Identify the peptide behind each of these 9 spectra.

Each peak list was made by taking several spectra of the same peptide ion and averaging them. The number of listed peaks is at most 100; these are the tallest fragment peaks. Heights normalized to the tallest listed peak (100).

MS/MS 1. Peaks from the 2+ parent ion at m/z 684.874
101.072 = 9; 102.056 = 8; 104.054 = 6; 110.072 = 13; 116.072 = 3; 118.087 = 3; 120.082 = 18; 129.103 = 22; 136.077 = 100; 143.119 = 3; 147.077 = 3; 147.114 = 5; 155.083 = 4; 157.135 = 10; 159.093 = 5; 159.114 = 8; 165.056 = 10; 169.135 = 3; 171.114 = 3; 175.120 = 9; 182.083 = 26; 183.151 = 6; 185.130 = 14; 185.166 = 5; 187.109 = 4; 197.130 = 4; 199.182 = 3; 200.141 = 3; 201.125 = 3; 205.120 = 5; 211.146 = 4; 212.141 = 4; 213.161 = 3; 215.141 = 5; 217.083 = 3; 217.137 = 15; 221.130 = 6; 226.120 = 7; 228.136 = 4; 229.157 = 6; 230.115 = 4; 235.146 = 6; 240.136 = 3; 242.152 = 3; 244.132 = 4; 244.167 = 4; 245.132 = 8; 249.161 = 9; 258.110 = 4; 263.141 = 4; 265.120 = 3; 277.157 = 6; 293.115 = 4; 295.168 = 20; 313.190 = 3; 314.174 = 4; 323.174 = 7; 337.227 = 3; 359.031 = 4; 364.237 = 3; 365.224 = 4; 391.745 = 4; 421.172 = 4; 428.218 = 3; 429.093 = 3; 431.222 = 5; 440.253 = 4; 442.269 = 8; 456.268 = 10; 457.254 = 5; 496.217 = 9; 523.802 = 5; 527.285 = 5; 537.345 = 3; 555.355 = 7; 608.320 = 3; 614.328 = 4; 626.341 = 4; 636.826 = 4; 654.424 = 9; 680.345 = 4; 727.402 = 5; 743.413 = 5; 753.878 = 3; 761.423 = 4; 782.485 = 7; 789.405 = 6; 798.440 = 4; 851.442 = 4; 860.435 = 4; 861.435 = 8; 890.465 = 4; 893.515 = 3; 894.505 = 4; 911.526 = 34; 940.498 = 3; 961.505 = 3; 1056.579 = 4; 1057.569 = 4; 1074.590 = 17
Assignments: 101.072: immonium Q, 102.056: immonium E, 136.077: immonium Y, 157.135: a2, 182.083: y1, 185.130: b2, 185.166: int LV-CO, 200.141: int VQ-CO, 213.161: int LV, 228.136: int VQ, 230.115: int QE-CO, 258.110: int QE, 265.120: int EY-CO, 277.157: y2-H2O, 293.115: int EY, 295.168: y2, 314.174: b3, 391.745: b7++, 421.172: int QEY, 442.269: b4, 456.268: b8++, 537.345: b5-H2O, 555.355: b5, 654.424: b6, 782.485: b7, 893.515: b8-H2O, 894.505: b8-NH3, 911.526: b8, 1056.579: b9-H2O, 1057.569: b9-NH3, 1074.590: b9
Rank 1: IAEKLVQEYLY
Est. probability: 99%
Backbone bonds with an ion: 9 of 10
Taxon: Escherichia coli
Stretches of unproven order: I1-A2

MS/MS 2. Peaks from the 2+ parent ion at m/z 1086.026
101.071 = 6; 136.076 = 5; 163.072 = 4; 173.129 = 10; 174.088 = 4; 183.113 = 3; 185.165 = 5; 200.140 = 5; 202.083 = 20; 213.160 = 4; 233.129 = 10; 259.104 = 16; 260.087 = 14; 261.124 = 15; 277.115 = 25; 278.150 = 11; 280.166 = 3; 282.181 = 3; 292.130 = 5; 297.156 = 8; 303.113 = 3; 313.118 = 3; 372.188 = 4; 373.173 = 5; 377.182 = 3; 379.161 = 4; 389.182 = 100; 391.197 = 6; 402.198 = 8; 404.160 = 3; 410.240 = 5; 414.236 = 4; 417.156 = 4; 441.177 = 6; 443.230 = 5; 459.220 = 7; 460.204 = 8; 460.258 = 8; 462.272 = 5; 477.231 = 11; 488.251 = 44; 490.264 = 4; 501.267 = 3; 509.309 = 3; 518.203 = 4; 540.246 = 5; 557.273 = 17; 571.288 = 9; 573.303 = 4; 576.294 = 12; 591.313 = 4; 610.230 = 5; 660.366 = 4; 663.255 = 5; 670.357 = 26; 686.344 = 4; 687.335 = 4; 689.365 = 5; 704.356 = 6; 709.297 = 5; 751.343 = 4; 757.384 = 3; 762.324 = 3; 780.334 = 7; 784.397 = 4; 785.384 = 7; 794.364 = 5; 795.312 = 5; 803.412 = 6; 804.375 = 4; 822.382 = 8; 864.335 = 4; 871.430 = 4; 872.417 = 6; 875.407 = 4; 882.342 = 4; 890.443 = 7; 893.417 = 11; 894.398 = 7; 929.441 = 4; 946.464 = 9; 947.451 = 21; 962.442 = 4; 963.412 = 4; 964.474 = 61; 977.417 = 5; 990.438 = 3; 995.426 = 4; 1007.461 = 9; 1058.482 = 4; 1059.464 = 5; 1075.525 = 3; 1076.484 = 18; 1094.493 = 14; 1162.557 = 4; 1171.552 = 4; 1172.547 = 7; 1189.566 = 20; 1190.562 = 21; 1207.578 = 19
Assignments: 101.071: immonium Q, 136.076: immonium Y, 163.072: y2, 174.088: int NS-CO, 185.165: a2, 202.083: int NS, 213.160: b2, 233.129: int PY-CO, 259.104: y3-H2O, 260.087: y3-NH3, 261.124: int PY, 277.115: y3, 292.130: int YQ, 303.113: int C(cam)AA, 372.188: y4-H2O, 373.173: y4-NH3, 377.182: int VGGY, 379.161: int GGYT, 389.182: int PYQ, 391.197: int YQV, 402.198: int SLNS, 404.160: int TC(cam)AA, 414.236: int VSLN, 417.156: int C(cam)AAN, 459.220: y5-H2O, 460.204: y5-NH3, 462.272: a5, 477.231: y5, 488.251: int PYQV, 490.264: b5, 573.303: b6-H2O, 576.294: y6, 591.313: b6, 686.344: y7-H2O, 687.335: y7-NH3, 704.356: y7, 751.343: b7, 804.375: b8-H2O, 822.382: b8, 875.407: b9-H2O, 893.417: b9, 946.464: y9-H2O, 947.451: y9-NH3, 964.474: y9, 990.438: b10-NH3, 1007.461: b10, 1076.484: b11-H2O, 1094.493: b11, 1189.566: b12-H2O, 1190.562: b12-NH3, 1207.578: b12
Rank 1: IVGGYTC(cam)AANSIPYQVSLNSG
Est. probability: 99%
Backbone bonds with an ion: 14 of 20
Stretches of unproven order: I1-V2, G3-Y5, P13-Y14, S17-L18, S20-G21

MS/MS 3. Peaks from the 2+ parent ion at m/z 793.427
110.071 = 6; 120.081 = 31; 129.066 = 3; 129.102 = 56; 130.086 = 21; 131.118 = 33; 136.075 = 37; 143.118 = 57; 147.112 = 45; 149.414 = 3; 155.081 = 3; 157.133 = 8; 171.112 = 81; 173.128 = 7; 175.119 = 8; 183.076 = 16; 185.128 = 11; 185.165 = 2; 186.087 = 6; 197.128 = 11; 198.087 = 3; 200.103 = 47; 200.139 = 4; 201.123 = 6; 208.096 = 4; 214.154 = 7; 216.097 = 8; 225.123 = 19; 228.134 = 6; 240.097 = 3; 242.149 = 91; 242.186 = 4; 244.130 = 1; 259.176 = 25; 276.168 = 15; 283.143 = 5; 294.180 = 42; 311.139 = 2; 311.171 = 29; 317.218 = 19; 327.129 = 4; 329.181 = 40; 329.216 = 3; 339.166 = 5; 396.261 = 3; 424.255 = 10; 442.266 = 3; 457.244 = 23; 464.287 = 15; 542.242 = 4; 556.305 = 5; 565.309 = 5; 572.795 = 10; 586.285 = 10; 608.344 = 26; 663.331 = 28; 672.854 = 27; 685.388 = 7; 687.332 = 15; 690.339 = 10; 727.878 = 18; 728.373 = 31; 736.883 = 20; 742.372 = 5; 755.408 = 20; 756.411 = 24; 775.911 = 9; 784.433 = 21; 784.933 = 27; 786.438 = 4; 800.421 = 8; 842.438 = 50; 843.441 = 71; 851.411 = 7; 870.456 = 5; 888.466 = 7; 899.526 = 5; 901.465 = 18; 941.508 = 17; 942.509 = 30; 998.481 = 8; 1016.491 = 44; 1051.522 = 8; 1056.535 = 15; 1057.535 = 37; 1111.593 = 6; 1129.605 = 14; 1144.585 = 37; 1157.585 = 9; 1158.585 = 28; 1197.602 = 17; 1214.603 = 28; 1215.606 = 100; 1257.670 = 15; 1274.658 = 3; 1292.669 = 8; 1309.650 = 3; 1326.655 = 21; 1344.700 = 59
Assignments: 120.081: immonium F, 129.102: y1-H2O, 130.086: y1-NH3, 136.075: immonium Y, 147.112: y1, 173.128: int SL-CO, 198.087: int QS-H2O, 201.123: int SL, 214.154: a2, 216.097: int QS, 225.123: b2-NH3, 242.149: b2, 242.186: int LK, 244.130: int KD, 276.168: y2-H2O, 283.143: int YF-CO, 294.180: y2, 311.139: int YF, 311.171: b3-H2O, 329.181: b3, 329.216: int SLK, 424.255: b4-H2O, 442.266: b4, 457.244: y3, 556.305: b10-H2O++, 565.309: b10++, 572.795: y9++, 586.285: y4, 672.854: y11++, 685.388: b6, 687.332: y5, 727.878: y12-H2O++, 728.373: y12-NH3++, 736.883: y12++, 786.438: b7, 800.421: y6, 899.526: b8, 901.465: y7, 998.481: y8-H2O, 1016.491: y8, 1111.593: b10-H2O, 1129.605: b10, 1144.585: y9, 1257.670: y10, 1274.658: b11-H2O, 1292.669: b11, 1344.700: y11
Rank 1: IQSLKDTLTEYFK
Est. probability: 99%
Backbone bonds with an ion: 12 of 12
Stretches of unproven order: none

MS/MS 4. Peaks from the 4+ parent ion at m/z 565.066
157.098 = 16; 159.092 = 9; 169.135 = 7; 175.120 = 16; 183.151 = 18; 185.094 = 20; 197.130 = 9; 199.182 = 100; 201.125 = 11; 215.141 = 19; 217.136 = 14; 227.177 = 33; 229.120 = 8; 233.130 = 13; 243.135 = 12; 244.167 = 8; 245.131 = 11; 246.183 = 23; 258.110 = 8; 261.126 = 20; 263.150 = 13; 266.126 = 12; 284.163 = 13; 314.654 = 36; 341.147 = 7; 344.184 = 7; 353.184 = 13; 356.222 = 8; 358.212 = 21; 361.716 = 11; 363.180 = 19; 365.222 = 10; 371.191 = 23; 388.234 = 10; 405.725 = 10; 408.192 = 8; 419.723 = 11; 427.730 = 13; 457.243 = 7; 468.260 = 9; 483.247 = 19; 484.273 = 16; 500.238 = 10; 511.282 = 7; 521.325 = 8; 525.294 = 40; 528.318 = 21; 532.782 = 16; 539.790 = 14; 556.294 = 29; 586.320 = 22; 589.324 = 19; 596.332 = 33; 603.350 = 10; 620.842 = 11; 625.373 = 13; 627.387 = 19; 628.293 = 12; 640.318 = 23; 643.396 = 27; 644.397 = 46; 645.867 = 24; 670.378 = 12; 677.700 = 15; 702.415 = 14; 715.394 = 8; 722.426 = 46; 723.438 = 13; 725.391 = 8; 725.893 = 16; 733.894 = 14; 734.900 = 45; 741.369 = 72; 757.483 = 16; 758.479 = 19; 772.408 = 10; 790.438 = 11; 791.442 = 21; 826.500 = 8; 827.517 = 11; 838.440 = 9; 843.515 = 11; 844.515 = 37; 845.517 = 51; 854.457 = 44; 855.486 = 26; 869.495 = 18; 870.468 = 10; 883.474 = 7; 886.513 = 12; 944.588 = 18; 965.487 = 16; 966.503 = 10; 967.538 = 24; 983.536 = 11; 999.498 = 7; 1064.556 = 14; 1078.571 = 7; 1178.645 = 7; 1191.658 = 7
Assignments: 175.120: y1, 199.182: a2, 227.177: b2, 263.150: y4++, 356.222: b3, 371.191: y6++, 388.234: y3, 427.730: y7++, 484.273: y8++, 511.282: b9++, 525.294: y4, 596.332: b11++, 640.318: y5, 645.867: b12++, 677.700: y18+++, 702.415: b13++, 715.394: y19+++, 741.369: y6, 854.457: y7, 967.538: y8, 983.536: b18-H2O++, 1191.658: b11
Rank 1: IIEHLRDSGLGVLITDHNVR
Est. probability: 98%
Backbone bonds with an ion: 12 of 19
Taxon: Escherichia coli
Stretches of unproven order: H4-G9, L10-G11, N18-V19

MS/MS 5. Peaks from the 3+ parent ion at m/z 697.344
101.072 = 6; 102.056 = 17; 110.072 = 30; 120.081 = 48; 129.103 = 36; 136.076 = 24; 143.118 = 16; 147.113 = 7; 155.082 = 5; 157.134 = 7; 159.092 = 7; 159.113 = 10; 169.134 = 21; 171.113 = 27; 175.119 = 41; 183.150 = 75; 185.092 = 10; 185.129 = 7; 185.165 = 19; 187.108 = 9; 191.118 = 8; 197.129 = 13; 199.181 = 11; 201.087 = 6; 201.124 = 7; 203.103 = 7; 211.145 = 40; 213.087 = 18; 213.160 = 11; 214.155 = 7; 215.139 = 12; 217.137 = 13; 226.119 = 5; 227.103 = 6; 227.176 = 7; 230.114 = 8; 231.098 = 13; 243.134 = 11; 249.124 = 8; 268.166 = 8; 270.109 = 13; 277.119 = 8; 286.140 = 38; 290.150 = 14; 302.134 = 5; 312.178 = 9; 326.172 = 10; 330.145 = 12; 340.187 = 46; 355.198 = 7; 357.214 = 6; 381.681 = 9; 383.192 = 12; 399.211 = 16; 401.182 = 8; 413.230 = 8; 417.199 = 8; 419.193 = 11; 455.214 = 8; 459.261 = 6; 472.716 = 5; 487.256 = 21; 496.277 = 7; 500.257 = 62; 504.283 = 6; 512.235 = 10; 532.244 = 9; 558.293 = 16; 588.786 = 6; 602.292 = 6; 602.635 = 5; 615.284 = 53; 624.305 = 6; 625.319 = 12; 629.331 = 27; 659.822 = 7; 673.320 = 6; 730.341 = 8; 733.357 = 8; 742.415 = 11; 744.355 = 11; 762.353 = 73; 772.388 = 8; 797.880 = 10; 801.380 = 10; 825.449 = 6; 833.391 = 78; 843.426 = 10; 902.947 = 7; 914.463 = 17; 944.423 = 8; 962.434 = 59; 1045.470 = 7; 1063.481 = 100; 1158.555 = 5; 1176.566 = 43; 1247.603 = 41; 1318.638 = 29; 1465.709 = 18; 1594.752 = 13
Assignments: 102.056: immonium E, 110.072: immonium H, 120.081: immonium F, 143.118: a2, 157.134: int AL-CO, 171.113: b2, 175.119: y1, 183.150: int PI-CO, 185.092: int DP-CO, 185.129: int AL, 197.129: int LT-H2O, 201.087: int EA, 203.103: int TE-CO, 211.145: int PI, 213.087: int DP, 215.139: int LT, 231.098: int TE, 243.134: int IE, 249.124: int EF-CO, 270.109: int GDP, 277.119: int EF, 286.140: b3, 290.150: int FAA, 302.134: int TEA, 312.178: y2, 326.172: int DPI, 340.187: int PIE, 355.198: a4, 357.214: int AALT, 381.681: y6++, 383.192: b4, 399.211: y3, 417.199: y7++, 419.193: int EFAA, 455.214: int DPIE, 472.716: y8-H2O++, 487.256: int PIEF, 496.277: b5, 500.257: y4, 532.244: y9++, 558.293: int PIEFA, 588.786: y10++, 615.284: y5, 624.305: y11++, 625.319: b6, 629.331: int PIEFAA, 659.822: y12++, 733.357: y13++, 762.353: y6, 772.388: b7, 797.880: y14++, 833.391: y7, 843.426: b8, 902.947: y16++, 914.463: b9, 944.423: y8-H2O, 962.434: y8, 1045.470: y9-H2O, 1063.481: y9, 1158.555: y10-H2O, 1176.566: y10, 1247.603: y11, 1318.638: y12, 1465.709: y13, 1594.752: y14
Rank 1: IGDPIEFAALTEAFDTSHR
Est. probability: 99%
Backbone bonds with an ion: 17 of 18
Stretches of unproven order: I1-G2

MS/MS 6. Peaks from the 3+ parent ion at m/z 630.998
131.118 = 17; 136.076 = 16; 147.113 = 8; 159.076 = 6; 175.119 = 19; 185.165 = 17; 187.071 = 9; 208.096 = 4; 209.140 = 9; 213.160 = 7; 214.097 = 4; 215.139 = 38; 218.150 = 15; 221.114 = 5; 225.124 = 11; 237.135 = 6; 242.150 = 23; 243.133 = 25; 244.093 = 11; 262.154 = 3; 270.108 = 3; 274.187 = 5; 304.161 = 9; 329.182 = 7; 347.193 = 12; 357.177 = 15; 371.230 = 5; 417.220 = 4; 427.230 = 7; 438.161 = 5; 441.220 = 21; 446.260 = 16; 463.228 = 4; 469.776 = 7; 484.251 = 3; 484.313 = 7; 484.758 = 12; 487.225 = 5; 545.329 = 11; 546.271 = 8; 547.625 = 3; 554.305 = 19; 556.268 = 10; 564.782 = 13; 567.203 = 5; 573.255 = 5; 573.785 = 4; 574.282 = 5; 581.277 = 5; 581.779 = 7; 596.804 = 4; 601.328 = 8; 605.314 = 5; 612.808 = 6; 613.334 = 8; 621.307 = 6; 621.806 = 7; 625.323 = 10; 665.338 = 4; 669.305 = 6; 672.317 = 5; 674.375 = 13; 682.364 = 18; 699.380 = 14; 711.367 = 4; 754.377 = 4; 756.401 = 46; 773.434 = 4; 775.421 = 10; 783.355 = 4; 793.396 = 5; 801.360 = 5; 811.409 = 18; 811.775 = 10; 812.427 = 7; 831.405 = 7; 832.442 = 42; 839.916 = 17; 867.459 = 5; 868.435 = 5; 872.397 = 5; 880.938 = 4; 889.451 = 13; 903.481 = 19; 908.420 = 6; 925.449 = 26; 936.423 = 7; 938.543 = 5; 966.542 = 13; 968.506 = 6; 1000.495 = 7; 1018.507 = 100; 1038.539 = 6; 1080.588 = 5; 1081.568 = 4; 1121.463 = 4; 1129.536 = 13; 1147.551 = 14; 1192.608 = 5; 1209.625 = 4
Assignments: 175.119: y1, 185.165: a2, 213.160: b2, 221.114: y3++, 270.108: int N(deam)GP, 304.161: y2, 357.177: int LNE, 427.230: b8++, 441.220: y3, 463.228: y7++, 487.225: int NRTN(deam), 554.305: y4, 596.804: y10++, 605.314: b11++, 625.323: p-NH3+++, 665.338: y5-NH3, 682.364: y5, 699.380: b6, 756.401: b7, 793.396: y6-H2O, 811.409: y6, 831.405: y14-NH3++, 839.916: y14++, 880.938: y15-NH3++, 889.451: y15++, 908.420: y7-NH3, 925.449: y7, 938.543: a9, 966.542: b9, 1038.539: y8, 1080.588: b10, 1192.608: y10, 1209.625: b11
Rank 1: IVNRTN(deam)GPLNEQLHER
Est. probability: 90%
Alternatives: IVN(deam)RTNGPLNEQLHER (5%)
Positional isomers that this scan does not fully resolve.
Backbone bonds with an ion: 12 of 15
Taxon: Escherichia coli
Stretches of unproven order: N3-N6

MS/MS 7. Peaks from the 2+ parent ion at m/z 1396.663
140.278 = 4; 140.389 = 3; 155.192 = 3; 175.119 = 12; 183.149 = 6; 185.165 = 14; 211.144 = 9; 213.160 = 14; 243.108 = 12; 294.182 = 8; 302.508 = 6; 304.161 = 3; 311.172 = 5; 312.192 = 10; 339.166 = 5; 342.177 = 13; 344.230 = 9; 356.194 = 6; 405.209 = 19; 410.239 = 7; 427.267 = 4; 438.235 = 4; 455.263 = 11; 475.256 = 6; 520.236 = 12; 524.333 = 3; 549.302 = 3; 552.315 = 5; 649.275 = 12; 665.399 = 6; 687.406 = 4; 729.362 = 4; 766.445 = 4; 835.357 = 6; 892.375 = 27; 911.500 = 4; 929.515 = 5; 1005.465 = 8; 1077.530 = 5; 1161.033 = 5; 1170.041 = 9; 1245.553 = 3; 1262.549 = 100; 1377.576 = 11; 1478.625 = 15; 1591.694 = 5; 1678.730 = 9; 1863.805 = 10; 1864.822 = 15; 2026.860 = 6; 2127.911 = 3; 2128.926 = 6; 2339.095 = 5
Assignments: 175.119: y1, 183.149: int PL-CO, 185.165: a2, 211.144: int PL, 213.160: b2, 243.108: int GGQ, 294.182: int PLT-H2O, 304.161: y2, 312.192: int PLT, 342.177: int VGGQ, 405.209: y3, 427.267: a5, 438.235: b5-NH3, 455.263: b5, 475.256: int PLTY, 520.236: y4, 552.315: b6, 649.275: y5, 665.399: b7, 766.445: b8, 835.357: y6, 892.375: y7, 911.500: b9-H2O, 929.515: b9, 1005.465: y8, 1161.033: y20-NH3++, 1262.549: y10, 1377.576: y11, 1478.625: y12, 1591.694: y13, 1678.730: y14, 1863.805: y16, 1864.822: y16 iso1, 2026.860: y17, 2127.911: y18, 2128.926: y18 iso1
Rank 1: IVGGQPLTYGQSITDPC(cam)LGWEDTER
Est. probability: 99%
Backbone bonds with an ion: 19 of 24
Stretches of unproven order: I1-V2, G3-Q5, G10-Q11, P16-C17

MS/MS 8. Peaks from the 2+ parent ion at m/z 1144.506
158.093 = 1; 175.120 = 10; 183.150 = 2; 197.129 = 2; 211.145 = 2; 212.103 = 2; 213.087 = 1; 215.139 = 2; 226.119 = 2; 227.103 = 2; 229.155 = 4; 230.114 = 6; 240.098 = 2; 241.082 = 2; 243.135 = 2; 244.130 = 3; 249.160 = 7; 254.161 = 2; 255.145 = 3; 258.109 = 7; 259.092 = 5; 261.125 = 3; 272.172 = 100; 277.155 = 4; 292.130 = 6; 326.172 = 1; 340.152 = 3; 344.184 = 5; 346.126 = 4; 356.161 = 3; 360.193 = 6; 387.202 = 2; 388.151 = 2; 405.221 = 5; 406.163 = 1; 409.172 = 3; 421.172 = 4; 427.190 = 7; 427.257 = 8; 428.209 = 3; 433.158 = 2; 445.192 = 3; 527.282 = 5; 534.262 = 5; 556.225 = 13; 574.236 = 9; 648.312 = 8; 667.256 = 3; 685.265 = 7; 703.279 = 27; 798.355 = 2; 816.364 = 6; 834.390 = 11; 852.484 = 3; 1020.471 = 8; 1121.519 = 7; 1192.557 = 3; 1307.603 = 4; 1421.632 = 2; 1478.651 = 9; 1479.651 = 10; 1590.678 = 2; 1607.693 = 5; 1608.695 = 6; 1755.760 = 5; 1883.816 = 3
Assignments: 158.093: y1-NH3, 175.120: y1, 213.087: int DP, 230.114: int QE-CO, 240.098: int QE-H2O, 249.160: a2, 254.161: y2-H2O, 255.145: y2-NH3, 258.109: int QE, 272.172: y2, 277.155: b2, 292.130: int YQ, 387.202: y3, 388.151: int EFE-H2O, 406.163: int EFE, 421.172: int YQE, 534.262: b4, 648.312: y5, 834.390: y6, 1020.471: y7, 1121.519: y8, 1192.557: y9, 1421.632: y11, 1478.651: y12, 1479.651: y12 iso1, 1590.678: y13-NH3, 1607.693: y13, 1608.695: y13 iso1, 1883.816: y15
Rank 1: IYQEFEGDNATWWNFDPR
Est. probability: 99%
Backbone bonds with an ion: 14 of 17
Taxon: Escherichia coli
Stretches of unproven order: I1-Y2, D8-N9, N14-F15

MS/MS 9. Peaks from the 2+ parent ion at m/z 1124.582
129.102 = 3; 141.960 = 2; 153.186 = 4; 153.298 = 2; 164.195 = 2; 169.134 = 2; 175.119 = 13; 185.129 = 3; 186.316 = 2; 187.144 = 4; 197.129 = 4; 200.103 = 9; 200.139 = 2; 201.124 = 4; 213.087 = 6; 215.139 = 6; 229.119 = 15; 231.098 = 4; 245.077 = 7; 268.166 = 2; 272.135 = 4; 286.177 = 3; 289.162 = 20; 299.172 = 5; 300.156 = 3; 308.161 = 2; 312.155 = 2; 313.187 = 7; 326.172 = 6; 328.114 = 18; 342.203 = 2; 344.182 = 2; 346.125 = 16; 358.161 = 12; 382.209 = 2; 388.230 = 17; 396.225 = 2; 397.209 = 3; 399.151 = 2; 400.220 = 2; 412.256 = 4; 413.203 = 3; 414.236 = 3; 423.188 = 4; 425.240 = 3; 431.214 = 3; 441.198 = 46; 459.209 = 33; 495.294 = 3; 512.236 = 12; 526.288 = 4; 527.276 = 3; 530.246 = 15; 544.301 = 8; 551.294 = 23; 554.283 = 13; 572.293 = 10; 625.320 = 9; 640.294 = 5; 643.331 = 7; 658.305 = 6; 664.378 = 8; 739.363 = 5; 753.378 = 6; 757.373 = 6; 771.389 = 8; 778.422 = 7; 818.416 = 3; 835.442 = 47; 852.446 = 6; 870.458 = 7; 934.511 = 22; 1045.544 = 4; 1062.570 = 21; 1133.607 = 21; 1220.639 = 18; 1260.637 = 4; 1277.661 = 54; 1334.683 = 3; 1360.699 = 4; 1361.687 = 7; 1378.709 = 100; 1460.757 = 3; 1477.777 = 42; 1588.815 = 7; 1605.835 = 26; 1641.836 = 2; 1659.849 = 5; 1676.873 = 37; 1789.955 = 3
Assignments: 175.119: y1, 185.129: int IA, 187.144: int TI-CO, 197.129: int TI-H2O, 200.103: int AQ, 201.124: a2, 213.087: int ET-H2O, 215.139: int TI, 229.119: b2, 231.098: int ET, 245.077: int DE, 268.166: int TIA-H2O, 272.135: y2-NH3, 286.177: int TIA, 289.162: y2, 299.172: int AQV, 313.187: int IAQ, 326.172: int ETI-H2O, 328.114: int DET-H2O, 344.182: int ETI, 346.125: int DET, 358.161: b3, 388.230: y3, 400.220: int AQVT, 412.256: int IAQV, 414.236: int TIAQ, 431.214: a4, 441.198: b4-H2O, 459.209: b4, 544.301: a5, 551.294: y4, 554.283: b5-H2O, 572.293: b5, 625.320: b6-H2O, 643.331: b6, 664.378: y5, 753.378: b7-H2O, 771.389: b7, 778.422: y6, 818.416: y7-NH3, 835.442: y7, 852.446: b8-H2O, 870.458: b8, 934.511: y8, 1045.544: y9-NH3, 1062.570: y9, 1133.607: y10, 1220.639: y11, 1260.637: y12-NH3, 1277.661: y12, 1360.699: y13-H2O, 1361.687: y13-NH3, 1378.709: y13, 1460.757: y14-NH3, 1477.777: y14, 1588.815: y15-NH3, 1605.835: y15, 1659.849: y16-NH3, 1676.873: y16, 1789.955: y17
Rank 1: IDETIAQVTGSAQVGNLYVNR
Est. probability: 99%
Backbone bonds with an ion: 19 of 20
Stretches of unproven order: I1-D2

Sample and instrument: The sample derives from Escherichia coli. Note that fragmentation was by HCD.